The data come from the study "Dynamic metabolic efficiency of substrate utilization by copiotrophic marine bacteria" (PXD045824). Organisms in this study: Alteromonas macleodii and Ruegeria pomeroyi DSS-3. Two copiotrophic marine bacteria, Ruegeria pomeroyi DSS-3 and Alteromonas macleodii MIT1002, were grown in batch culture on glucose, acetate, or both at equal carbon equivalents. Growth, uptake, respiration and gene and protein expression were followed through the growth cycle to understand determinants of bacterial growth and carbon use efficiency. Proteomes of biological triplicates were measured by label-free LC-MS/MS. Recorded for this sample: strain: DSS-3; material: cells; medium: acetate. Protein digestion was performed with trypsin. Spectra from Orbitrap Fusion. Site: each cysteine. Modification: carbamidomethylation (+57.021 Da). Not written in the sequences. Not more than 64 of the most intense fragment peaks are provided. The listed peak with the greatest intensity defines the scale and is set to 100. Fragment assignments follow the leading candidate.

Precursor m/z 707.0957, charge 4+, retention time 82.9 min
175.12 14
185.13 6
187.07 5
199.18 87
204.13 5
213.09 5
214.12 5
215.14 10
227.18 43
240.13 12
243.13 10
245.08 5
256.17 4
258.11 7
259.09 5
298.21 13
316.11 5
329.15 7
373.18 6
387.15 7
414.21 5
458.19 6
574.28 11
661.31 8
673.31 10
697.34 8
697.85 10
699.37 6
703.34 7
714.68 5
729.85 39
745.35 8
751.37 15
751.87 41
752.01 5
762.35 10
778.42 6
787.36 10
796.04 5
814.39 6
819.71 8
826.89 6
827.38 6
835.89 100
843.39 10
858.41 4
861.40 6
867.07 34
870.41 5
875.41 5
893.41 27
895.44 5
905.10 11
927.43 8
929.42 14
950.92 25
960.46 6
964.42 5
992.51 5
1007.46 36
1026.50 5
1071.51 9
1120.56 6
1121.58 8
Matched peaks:
mz,ion
175.12,y1+ +R
673.31,y11++
729.85,y12++ +L
787.36,y13++ +D
835.89,y14++ +P
893.41,y15++ +D
950.92,y16++ +D
1007.46,y17++ +L
714.68,y18+++ +K
796.04,y20+++ +DE
819.71,y21+++ +A
843.39,y22+++ +A
867.07,y23+++ +A
227.18,b2+ +LL
298.21,b3+ +A
826.89,y14-H2O++
827.38,y14-NH3++
199.18,a2+
185.13,internal LA
187.07,internal AD
213.09,internal DP
214.12,internal AAA
245.08,internal DE
256.17,internal LAA
258.11,internal AAD
316.11,internal ADE
329.15,internal AAAD
387.15,internal AADE
Peptide matches:
  LLAAADEKLDDPDLSSTRETYSQMR: 99%
Precursor error: -0.4 ppm
Cleavages seen: 13 of 24
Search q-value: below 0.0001
Protein's organism: Ruegeria pomeroyi